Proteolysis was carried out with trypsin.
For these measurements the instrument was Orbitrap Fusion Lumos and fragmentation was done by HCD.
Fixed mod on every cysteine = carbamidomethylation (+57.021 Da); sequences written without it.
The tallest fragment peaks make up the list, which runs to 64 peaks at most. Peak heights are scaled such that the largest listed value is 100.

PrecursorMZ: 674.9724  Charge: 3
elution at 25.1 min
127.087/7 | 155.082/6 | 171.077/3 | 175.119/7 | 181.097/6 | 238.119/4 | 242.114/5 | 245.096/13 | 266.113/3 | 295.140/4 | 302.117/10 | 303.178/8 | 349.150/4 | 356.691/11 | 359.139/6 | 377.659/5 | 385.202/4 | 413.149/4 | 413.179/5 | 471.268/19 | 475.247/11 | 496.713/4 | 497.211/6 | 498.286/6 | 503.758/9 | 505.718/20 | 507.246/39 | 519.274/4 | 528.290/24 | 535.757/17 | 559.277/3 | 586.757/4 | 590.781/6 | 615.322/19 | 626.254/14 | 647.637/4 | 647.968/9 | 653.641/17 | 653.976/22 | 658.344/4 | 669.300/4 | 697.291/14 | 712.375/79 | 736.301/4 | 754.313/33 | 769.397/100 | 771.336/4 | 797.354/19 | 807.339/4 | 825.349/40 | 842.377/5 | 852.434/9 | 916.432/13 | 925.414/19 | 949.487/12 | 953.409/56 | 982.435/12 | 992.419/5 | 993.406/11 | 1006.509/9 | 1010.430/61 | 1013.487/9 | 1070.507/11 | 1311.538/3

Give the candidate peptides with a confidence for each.
(-17.03)-QGDRGEAGAQGPM(+15.99)GPSGPAGAR
How sure: firm

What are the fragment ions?
y9 at 769.397, y8 at 712.375, b11 at 1010.430, b10 at 953.409, b9 at 825.349, y11++ at 507.246, b8 at 754.313, y6 at 528.290, p-CH4SO+++ 13C at 653.976, b11++ at 505.718, y7 at 615.322, a10 at 925.414, a9 at 797.354, y5 at 471.268, y12++ at 535.757, p-CH4SO+++ at 653.641, b7 at 697.291, b6 at 626.254, int. PM(+15.99) at 245.096, y10 at 916.432, a11 at 982.435, y11-CH4SO at 949.487, b11-NH3 at 993.406, y12 at 1070.507, y11-CH4SO++ at 475.247, y8++ at 356.691, int. GPM(+15.99) at 302.117, y10-CH4SO at 852.434, y12-CH4SO++ at 503.758, y11 at 1013.487, y12-CH4SO at 1006.509, y3 at 303.178, y1 at 175.119, int. GP-CO at 127.087, int. GPM(+15.99)G at 359.139, int. GP at 155.082, y13-H2O++ at 590.781, b5 at 497.211, int. GPS at 242.114, b9++ at 413.179, b11-H2O at 992.419, b8++ at 377.659, p-NH3+++ at 669.300, b9-H2O at 807.339, b11-H2O++ at 496.713, b8-H2O at 736.301, y9++ at 385.202, b7++ at 349.150, b14 at 1311.538